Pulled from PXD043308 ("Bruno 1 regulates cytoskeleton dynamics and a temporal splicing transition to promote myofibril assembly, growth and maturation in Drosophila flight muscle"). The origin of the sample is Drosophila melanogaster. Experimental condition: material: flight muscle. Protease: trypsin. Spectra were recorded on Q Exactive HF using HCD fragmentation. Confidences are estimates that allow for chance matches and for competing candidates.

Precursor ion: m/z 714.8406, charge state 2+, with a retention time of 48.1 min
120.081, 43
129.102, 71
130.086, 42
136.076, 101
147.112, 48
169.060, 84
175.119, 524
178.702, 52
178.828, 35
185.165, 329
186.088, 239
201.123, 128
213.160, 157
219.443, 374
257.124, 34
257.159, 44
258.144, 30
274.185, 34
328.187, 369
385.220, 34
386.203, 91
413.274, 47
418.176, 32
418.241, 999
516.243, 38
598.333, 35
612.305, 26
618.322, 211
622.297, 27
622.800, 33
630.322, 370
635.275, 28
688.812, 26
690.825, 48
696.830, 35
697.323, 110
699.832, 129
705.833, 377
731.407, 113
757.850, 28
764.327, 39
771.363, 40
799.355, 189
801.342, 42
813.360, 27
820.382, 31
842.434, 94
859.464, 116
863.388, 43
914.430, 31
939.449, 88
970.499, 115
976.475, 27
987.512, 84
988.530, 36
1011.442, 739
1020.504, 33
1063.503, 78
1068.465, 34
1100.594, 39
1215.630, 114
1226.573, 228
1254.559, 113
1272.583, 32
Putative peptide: GQYSLVEPDGSVR + a sodium ion in place of a proton (+21.982 Da) (site open) - 90%
Protein's organism: Drosophila melanogaster
Neutral mass: 1427.667 Da
Explained peaks:
175.119  y1
274.185  y2
418.241  y4
630.322  y6
622.297  y11++
186.088  b2
799.355  b7
1011.442  b9
1068.465  b10
1254.559  b12
257.159  y2-NH3
516.243  y5-NH3
612.305  y6-H2O
764.327  y7-NH3
863.388  y8-NH3
976.475  y9-NH3
1063.503  y10-NH3
1226.573  y11-NH3
169.060  b2-NH3
418.176  b4-H2O
771.363  a7
705.833  prec-H2O++
185.165  int(LV-CO)
201.123  int(SL)
213.160  int(LV)
136.076  immonium Y
622.800  y11++ M+1